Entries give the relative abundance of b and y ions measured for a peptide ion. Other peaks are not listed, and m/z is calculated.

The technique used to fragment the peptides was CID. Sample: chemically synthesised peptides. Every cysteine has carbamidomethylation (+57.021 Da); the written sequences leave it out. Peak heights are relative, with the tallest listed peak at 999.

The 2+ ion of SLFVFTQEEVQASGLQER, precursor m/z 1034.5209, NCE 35
```text
1893.923 (39) b17
1867.918 (1) y16
1764.880 (51) b16
1720.850 (15) y15
1636.822 (150) b15
1621.782 (114) y14
1523.738 (25) b14
1474.713 (180) y13
1466.716 (251) b13
1379.684 (379) b12
1373.666 (120) y12
1308.647 (279) b11
1245.607 (231) y11
1180.589 (349) b10
1116.564 (258) y10
1081.520 (151) b9
991.005 (15) y17++
987.522 (300) y9
952.477 (128) b8
934.463 (197) y16++
888.453 (799) y8
860.929 (80) y15++
823.435 (73) b7
811.394 (27) y14++
760.395 (773) y7
737.860 (8) y13++
695.376 (44) b6
689.358 (999) y6
687.336 (5) y12++
623.307 (10) y11++
602.326 (884) y5
594.329 (53) b5
545.304 (119) y4
494.265 (1) y9++
447.260 (53) b4
432.220 (271) y3
348.192 (57) b3
304.162 (38) y2
```

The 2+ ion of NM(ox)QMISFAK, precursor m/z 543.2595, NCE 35
```text
971.469 (22) y8
939.406 (73) b8
868.369 (46) b7
824.433 (999) y7
721.301 (46) b6
696.375 (445) y6
634.269 (219) b5
565.334 (353) y5
521.185 (293) b4
486.238 (361) y8++
452.250 (746) y4
390.144 (123) b3
365.218 (175) y3
283.171 (12) y5++
262.086 (282) b2
218.150 (119) y2
```

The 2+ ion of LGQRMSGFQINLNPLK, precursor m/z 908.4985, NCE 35
```text
1669.884 (63) b15
1556.800 (24) b14
1517.826 (8) y13
1459.747 (999) b13
1361.725 (96) y12
1345.704 (317) b12
1232.620 (193) b11
1230.684 (80) y11
1143.652 (94) y10
1118.578 (377) b10
1086.631 (48) y9
1005.493 (202) b9
939.562 (54) y8
877.435 (556) b8
835.446 (170) b15++
823.446 (146) y14++
811.504 (140) y7
778.904 (188) b14++
759.417 (92) y13++
730.377 (207) b13++
730.366 (207) b7
698.420 (228) y6
681.366 (78) y12++
673.356 (203) b12++
673.345 (203) b6
616.814 (115) b11++
615.846 (17) y11++
586.313 (72) b5
584.377 (65) y5
572.330 (29) y10++
503.250 (42) b9++
471.293 (124) y4
470.285 (17) y8++
455.272 (91) b4
439.221 (24) b8++
357.250 (298) y3
299.171 (7) b3
260.197 (3) y2
```

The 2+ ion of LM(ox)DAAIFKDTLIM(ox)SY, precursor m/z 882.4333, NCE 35
```text
1582.786 (1) b14
1503.740 (90) y13
1495.754 (36) b13
1388.713 (54) y12
1348.718 (999) b12
1317.676 (146) y11
1246.639 (271) y10
1235.634 (423) b11
1133.555 (687) y9
1122.550 (155) b10
1021.502 (86) b9
986.486 (241) y8
906.475 (40) b8
858.391 (40) y7
825.891 (20) y14++
791.896 (201) b14++
778.380 (250) b7
752.374 (20) y13++
748.380 (205) b13++
743.364 (46) y6
674.863 (59) b12++
659.342 (21) y11++
642.317 (63) y5
631.312 (240) b6
618.321 (46) b11++
567.281 (101) y9++
561.779 (10) b10++
529.233 (154) y4
518.228 (128) b5
511.255 (46) b9++
447.191 (55) b4
416.149 (329) y3
376.154 (71) b3
269.113 (9) y2
261.127 (30) b2
```

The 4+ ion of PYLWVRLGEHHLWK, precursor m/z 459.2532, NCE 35
```text
1251.663 (2) b10
1114.604 (28) b9
1019.542 (3) y8
985.562 (2) b8
928.540 (5) b7
906.458 (3) y7
849.437 (7) y6
815.456 (9) b6
787.441 (61) y12++
751.407 (64) b12++
730.899 (359) y11++
720.394 (16) y5
694.865 (67) b11++
659.355 (28) b5
637.859 (94) y10++
626.335 (177) b10++
583.335 (160) y4
579.651 (618) y13+++
563.300 (168) b13+++
560.287 (56) b4
557.806 (159) b9++
525.297 (999) y12+++
510.275 (16) y8++
501.274 (108) b12+++
493.285 (12) b8++
487.602 (181) y11+++
464.774 (6) b7++
463.579 (46) b11+++
453.733 (42) y7++
446.276 (322) y3
425.575 (46) y10+++
425.222 (46) y6++
417.893 (62) b10+++
408.232 (72) b6++
392.553 (31) y9+++
374.207 (126) b3
360.701 (256) y5++
340.519 (47) y8+++
333.192 (197) y2
292.171 (246) y4++
261.123 (134) b2
240.803 (19) y5+++
223.642 (27) y3++
195.117 (11) y4+++
167.100 (8) y2++
147.113 (49) y1
```

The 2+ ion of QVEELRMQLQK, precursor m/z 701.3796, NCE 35
```text
1273.693 (100) y10
1255.646 (246) b10
1174.625 (287) y9
1127.588 (353) b9
1045.582 (149) y8
1014.504 (201) b8
916.540 (264) y7
886.445 (75) b7
803.456 (147) y6
755.405 (89) b6
647.354 (431) y5
637.350 (999) y10++
628.327 (184) b10++
599.304 (78) b5
587.816 (334) y9++
564.298 (237) b9++
523.295 (154) y8++
516.314 (84) y4
507.755 (57) b8++
486.219 (45) b4
458.773 (104) y7++
402.231 (173) y6++
388.255 (183) y3
378.206 (7) b6++
357.177 (89) b3
324.181 (8) y5++
275.171 (122) y2
228.134 (60) b2
```

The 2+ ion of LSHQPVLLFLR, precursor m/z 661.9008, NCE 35
```text
1148.683 (18) b10
1122.678 (10) y9
1035.599 (16) b9
985.619 (215) y8
888.530 (30) b8
857.561 (999) y7
775.446 (25) b7
760.508 (23) y6
661.440 (1) y5
605.359 (102) y10++
563.294 (34) b5
561.843 (645) y9++
548.355 (54) y4
518.303 (13) b9++
493.313 (52) y8++
466.241 (309) b4
435.271 (62) y3
429.284 (1) y7++
388.227 (4) b7++
338.182 (77) b3
331.223 (5) y5++
288.203 (15) y2
282.150 (3) b5++
201.123 (1) b2
```

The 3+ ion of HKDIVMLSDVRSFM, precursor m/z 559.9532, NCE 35
```text
1184.580 (1) y10
1085.512 (47) y9
1039.524 (14) b9
954.471 (240) y8
924.497 (8) b8
841.387 (906) y7
837.465 (103) b7
764.901 (999) b13++
754.355 (408) y6
724.381 (210) b6
691.366 (190) b12++
649.336 (19) y11++
647.850 (208) b11++
639.328 (357) y5
593.341 (178) b5
592.794 (6) y10++
569.800 (50) b10++
543.260 (163) y9++
540.260 (599) y4
520.266 (402) b9++
494.272 (97) b4
477.739 (169) y8++
462.752 (268) b8++
421.197 (78) y7++
419.236 (512) b7++
384.159 (49) y3
381.188 (255) b3
377.681 (9) y6++
362.694 (198) b6++
320.168 (8) y5++
297.174 (80) b5++
297.127 (80) y2
266.161 (16) b2
191.098 (15) b3++
```

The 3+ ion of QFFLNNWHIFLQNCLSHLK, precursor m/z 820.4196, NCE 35
```text
1509.799 (7) y12
1460.747 (3) b11
1372.741 (49) y11
1347.663 (8) b10
1259.656 (176) y10
1200.595 (16) b9
1166.096 (27) y18++
1157.073 (27) b18++
1112.588 (144) y9
1100.531 (58) b17++
1092.562 (999) y17++
1087.511 (25) b8
1019.028 (410) y16++
999.504 (213) y8
988.485 (34) b15++
962.486 (850) y15++
950.452 (31) b7
931.943 (29) b14++
905.464 (417) y14++
871.445 (231) y7
848.443 (160) y13++
764.373 (63) b6
757.403 (149) y6
755.403 (271) y12++
730.877 (88) b11++
686.874 (135) y11++
674.335 (71) b10++
650.330 (30) b5
630.332 (109) y10++
600.801 (31) b9++
597.372 (102) y5
556.798 (80) y9++
544.259 (21) b8++
536.287 (172) b4
500.256 (56) y8++
484.288 (119) y4
436.226 (46) y7++
423.203 (53) b3
397.256 (78) y3
379.205 (29) y6++
299.190 (5) y5++
276.134 (43) b2
260.197 (44) y2
```

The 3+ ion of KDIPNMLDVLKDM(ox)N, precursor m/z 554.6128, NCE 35
```text
1267.708 (1) b11
1139.613 (34) b10
1026.529 (133) b9
963.482 (24) y8
927.460 (251) b8
850.398 (639) y7
812.433 (135) b7
767.368 (36) y13++
765.389 (689) b13++
735.371 (206) y6
709.855 (12) y12++
699.349 (492) b6
691.871 (35) b12++
653.312 (174) y11++
636.302 (999) y5
634.358 (88) b11++
604.786 (11) y10++
570.310 (331) b10++
568.309 (129) b5
547.765 (18) y9++
523.218 (685) y4
513.768 (759) b9++
482.244 (104) y8++
464.234 (175) b8++
454.266 (17) b4
425.702 (93) y7++
406.720 (253) b7++
395.123 (77) y3
368.189 (173) y6++
357.213 (273) b3
350.178 (126) b6++
318.655 (64) y5++
280.096 (16) y2
262.113 (10) y4++
244.129 (19) b2
179.110 (2) b3++
```

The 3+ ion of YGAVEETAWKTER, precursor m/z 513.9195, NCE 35
```text
1236.589 (1) b11
1149.553 (1) y9
1135.542 (1) b10
1020.511 (4) y8
1007.447 (6) b9
891.468 (7) y7
821.368 (5) b8
790.421 (7) y6
750.330 (7) b7
719.383 (21) y5
688.844 (486) y12++
683.320 (5) b12++
660.333 (999) y11++
649.283 (16) b6
624.815 (424) y10++
618.798 (4) b11++
575.280 (754) y9++
568.275 (2) b10++
533.304 (17) y4
520.240 (4) b5
510.759 (1) y8++
446.238 (61) y7++
405.209 (36) y3
395.714 (16) y6++
391.198 (60) b4
360.195 (23) y5++
304.162 (7) y2
292.129 (166) b3
267.156 (4) y4++
221.092 (195) b2
203.108 (2) y3++
175.119 (14) y1
152.584 (1) y2++
```

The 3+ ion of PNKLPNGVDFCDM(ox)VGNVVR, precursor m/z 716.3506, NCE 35
```text
1694.762 (3) y15
1603.724 (1) b14
1504.656 (3) b13
1483.667 (11) y13
1426.645 (6) y12
1357.620 (20) b12
1327.577 (146) y11
1242.594 (29) b11
1212.550 (181) y10
1082.563 (60) b10
1065.482 (245) y9
1025.496 (109) y18++
986.966 (55) b18++
968.474 (185) y17++
937.432 (139) b17++
935.495 (264) b9
905.451 (472) y8
904.427 (191) y16++
887.898 (51) b16++
847.885 (999) y15++
830.877 (52) b15++
820.468 (182) b8
802.366 (159) b14++
799.359 (26) y14++
790.424 (330) y7
752.832 (72) b13++
742.337 (32) y13++
721.399 (25) b7
679.314 (473) b12++
664.378 (129) b6
664.292 (129) y11++
643.389 (341) y6
621.800 (53) b11++
606.779 (316) y10++
550.335 (32) b5
544.320 (855) y5
541.785 (62) b10++
533.244 (129) y9++
487.299 (144) y4
468.251 (241) b9++
453.282 (380) b4
453.229 (380) y8++
410.737 (45) b8++
395.716 (28) y7++
373.256 (73) y3
361.203 (4) b7++
340.198 (148) b3
322.198 (26) y6++
274.187 (86) y2
244.153 (8) y4++
227.145 (5) b4++
212.103 (46) b2
```

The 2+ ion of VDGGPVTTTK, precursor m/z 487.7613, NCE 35
```text
875.447 (210) y9
828.410 (44) b9
760.420 (999) y8
727.362 (17) b8
703.398 (153) y7
646.377 (626) y6
626.314 (14) b7
549.324 (50) y5
525.267 (67) b6
450.256 (308) y4
438.227 (78) y9++
426.198 (27) b5
352.203 (21) y7++
349.208 (90) y3
329.146 (98) b4
323.692 (106) y6++
275.166 (30) y5++
272.124 (55) b3
248.160 (30) y2
215.103 (315) b2
147.113 (40) y1
```

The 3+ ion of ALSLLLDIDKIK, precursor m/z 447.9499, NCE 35
```text
1082.646 (1) b10
1070.682 (1) y9
957.598 (1) y8
954.551 (1) b9
844.514 (2) y7
839.524 (1) b8
731.430 (4) y6
726.440 (2) b7
635.903 (40) y11++
616.403 (4) y5
611.413 (2) b6
598.368 (3) b11++
579.361 (999) y10++
541.826 (4) b10++
535.845 (42) y9++
503.319 (9) y4
498.329 (5) b5
479.303 (66) y8++
422.761 (23) y7++
388.292 (7) y3
385.245 (5) b4
366.219 (8) y6++
308.705 (16) y5++
272.160 (9) b3
260.197 (1) y2
252.163 (2) y4++
194.650 (5) y3++
185.128 (81) b2
147.113 (2) y1
```